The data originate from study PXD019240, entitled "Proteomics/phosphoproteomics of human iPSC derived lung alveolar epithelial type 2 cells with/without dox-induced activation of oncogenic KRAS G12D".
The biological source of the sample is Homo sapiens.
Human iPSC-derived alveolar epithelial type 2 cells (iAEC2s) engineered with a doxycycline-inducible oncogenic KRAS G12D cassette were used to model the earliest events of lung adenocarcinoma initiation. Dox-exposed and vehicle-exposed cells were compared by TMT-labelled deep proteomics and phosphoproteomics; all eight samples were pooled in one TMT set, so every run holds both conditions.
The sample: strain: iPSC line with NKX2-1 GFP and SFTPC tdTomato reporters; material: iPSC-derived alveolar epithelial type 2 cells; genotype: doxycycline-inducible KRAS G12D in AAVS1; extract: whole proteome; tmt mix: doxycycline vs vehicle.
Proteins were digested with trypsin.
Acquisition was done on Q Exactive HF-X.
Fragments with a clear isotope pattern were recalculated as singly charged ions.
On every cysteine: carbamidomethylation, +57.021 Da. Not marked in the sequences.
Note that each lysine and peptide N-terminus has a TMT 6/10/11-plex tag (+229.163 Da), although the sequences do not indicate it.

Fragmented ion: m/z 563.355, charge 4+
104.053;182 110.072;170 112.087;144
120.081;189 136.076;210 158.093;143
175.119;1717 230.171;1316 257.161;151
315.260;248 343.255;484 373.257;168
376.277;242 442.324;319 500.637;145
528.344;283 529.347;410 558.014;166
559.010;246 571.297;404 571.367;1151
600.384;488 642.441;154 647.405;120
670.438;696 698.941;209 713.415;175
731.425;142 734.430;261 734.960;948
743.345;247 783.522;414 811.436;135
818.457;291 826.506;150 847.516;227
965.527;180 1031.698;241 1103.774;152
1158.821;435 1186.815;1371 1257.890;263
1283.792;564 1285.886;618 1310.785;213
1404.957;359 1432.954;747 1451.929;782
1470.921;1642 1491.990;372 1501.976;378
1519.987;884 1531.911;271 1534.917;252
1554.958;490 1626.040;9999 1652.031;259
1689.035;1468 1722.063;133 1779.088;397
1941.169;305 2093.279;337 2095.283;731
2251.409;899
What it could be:
#1 KLKEVFSMAGVVVR, probability 99%
PTMs: only the fixed ones
Chemical formula: C95[13C]12H183N22[15N]3O24S
Share of listed intensity explained: 30%
Bond coverage: 9 of 13
Protein: Heterogeneous nuclear ribonucleoprotein M (HNRNPM, P52272)
Peak annotations: 104.053: M immonium, 112.087: R-NH3 immonium, 120.081: F immonium, 158.093: y1-NH3, 175.119: y1, 230.171: whole tag, 257.161: y2-NH3, 373.257: y3, 529.347: y5, 600.384: y6, 731.425: y7, 818.457: y8, 965.527: y9, 1158.821: a4, 1186.815: b4, 1257.890: a5, 1285.886: b5, 1404.957: a6, 1432.954: b6, 1491.990: a7, 1501.976: b7-H2O, 1519.987: b7, 1722.063: b9, 1779.088: b10